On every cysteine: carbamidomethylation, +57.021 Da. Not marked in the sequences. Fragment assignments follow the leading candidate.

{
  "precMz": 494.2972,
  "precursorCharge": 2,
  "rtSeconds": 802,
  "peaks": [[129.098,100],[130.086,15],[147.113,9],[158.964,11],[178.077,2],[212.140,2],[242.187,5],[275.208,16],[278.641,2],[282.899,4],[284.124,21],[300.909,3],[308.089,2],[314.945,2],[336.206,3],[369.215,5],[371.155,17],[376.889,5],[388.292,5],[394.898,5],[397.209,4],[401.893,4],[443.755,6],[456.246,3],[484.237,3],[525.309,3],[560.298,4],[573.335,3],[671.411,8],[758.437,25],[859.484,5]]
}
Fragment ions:
147.113	y1
275.208	y2
388.292	y3
671.411	y6
336.206	y6++
758.437	y7
859.484	y8
130.086	y1-NH3
212.140	b2-H2O
397.209	b4-NH3
284.124	int PAD
371.155	int SPAD
Call: KTSPADIKK
Estimated probability: 99%
Mods: none; Bond coverage: 6 of 8; Protein: Alcohol dehydrogenase iron-type/glycerol dehydrogenase GldA domain-containing protein (HMPREF9195_01532, A0AA87TG55); Position in protein: 363-371; Precursor neutral mass: 986.580 Da

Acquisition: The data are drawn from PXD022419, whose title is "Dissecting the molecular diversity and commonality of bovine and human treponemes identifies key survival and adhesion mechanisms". The proteins were cleaved with trypsin. The mass spectrometer was Q Exactive.